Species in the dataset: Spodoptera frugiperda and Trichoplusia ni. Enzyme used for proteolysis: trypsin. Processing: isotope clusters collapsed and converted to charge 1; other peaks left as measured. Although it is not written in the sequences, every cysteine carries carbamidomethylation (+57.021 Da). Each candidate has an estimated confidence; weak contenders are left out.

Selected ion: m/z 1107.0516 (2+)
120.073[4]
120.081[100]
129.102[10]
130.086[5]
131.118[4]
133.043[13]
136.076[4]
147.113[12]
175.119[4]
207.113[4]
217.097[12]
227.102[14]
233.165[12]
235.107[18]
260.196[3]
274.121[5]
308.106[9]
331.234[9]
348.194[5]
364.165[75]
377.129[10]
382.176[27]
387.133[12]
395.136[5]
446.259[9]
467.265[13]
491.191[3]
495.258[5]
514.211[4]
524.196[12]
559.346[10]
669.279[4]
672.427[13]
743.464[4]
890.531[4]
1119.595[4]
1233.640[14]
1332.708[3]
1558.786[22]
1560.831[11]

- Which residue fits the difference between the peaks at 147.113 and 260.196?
  The gap amounts to 113.083; the matching residue is leucine or isoleucine (L/I) at residue mass 113.084.

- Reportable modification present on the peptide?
  No modifications to list.

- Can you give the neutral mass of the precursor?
  Using (m/z − 1.00728) × 2, the mass is 2212.089 Da.

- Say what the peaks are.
  imm(F) = 120.081, b3-H2O = 364.165, b3 = 382.176, y14 = 1558.786, b2 = 235.107, int(PE) = 227.102, y11 = 1233.640, y6 = 672.427, a4 = 467.265, imm(C(cam)) = 133.043, b2-H2O = 217.097, y1 = 147.113, int(CPE) = 387.133, y5 = 559.346, y1-H2O = 129.102, y3 = 331.234, y4 = 446.259, int(IC) = 274.121, b4 = 495.258, y1-NH3 = 130.086, a2 = 207.113, int(PEVNND) = 669.279, y10 = 1119.595, y7 = 743.464, y8 = 890.531, y12 = 1332.708, y2 = 260.196

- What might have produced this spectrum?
  * FSFICPEVNNDFALLDALK: 99%

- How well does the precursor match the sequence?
  Calculated m/z: 1107.0510; error: +0.5 ppm.

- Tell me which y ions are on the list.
  y1, y2, y3, y4, y5, y6, y7, y8, y10, y11, y12 and y14.

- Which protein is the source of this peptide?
  Pre-rRNA-processing protein TSR1 homolog (LOC118262148, A0A9R0E2N4, Spodoptera frugiperda), residues 131 to 149; it is shared, with other genes numbering 1.